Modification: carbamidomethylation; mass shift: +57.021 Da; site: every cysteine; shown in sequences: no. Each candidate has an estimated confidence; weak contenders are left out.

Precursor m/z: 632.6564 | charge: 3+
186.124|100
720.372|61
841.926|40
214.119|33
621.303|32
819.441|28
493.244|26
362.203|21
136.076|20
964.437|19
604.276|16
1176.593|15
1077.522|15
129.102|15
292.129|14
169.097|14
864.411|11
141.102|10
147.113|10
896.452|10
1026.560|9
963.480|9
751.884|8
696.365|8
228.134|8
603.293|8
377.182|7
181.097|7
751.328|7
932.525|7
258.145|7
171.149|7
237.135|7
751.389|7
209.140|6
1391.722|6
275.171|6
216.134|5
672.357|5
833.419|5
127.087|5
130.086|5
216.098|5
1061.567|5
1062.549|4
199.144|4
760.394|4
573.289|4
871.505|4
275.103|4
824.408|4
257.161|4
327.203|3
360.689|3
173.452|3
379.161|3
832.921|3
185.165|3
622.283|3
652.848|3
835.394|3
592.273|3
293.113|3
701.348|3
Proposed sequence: NVYQSKDELVVQMSQK
P(correct): 0.99
Precursor mass error: +0.8 ppm
Matched intensity: 82%
Backbone bonds with an ion: 14 of 15
Observed mass: 1894.947 Da
Assigned peaks: 147.113 = y(1), 275.171 = y(2), 362.203 = y(3), 493.244 = y(4), 621.303 = y(5), 819.441 = y(7), 932.525 = y(8), 1061.567 = y(9), 652.848 = y(11)²⁺, 1391.722 = y(12), 696.365 = y(12)²⁺, 760.394 = y(13)²⁺, 841.926 = y(14)²⁺, 214.119 = b(2), 377.182 = b(3), 592.273 = b(5), 720.372 = b(6), 360.689 = b(6)²⁺, 835.394 = b(7), 964.437 = b(8), 1077.522 = b(9), 1176.593 = b(10), 129.102 = y(1)-H2O, 130.086 = y(1)-NH3, 257.161 = y(2)-H2O, 258.145 = y(2)-NH3, 603.293 = y(5)-H2O, 604.276 = y(5)-NH3, 751.389 = y(13)-H2O²⁺, 751.884 = y(13)-NH3²⁺, 832.921 = y(14)-H2O²⁺, 833.419 = y(14)-NH3²⁺, 186.124 = a(2), 171.149 = int(VV-CO), 199.144 = int(VV), 216.098 = int(QS), 216.134 = int(SK), 228.134 = int(VQ), 292.129 = int(YQ), 327.203 = int(VVQ), 379.161 = int(YQS), 136.076 = immonium Y

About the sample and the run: The study's record names Sulfurospirillum multivorans and Sulfurospirillum cavolei NBRC 109482. Conditions of this sample: material: cells; extract: crude extract, short SDS gel cleanup. enzyme=trypsin. Tandem mass spectra were obtained on Orbitrap Fusion by means of HCD fragmentation.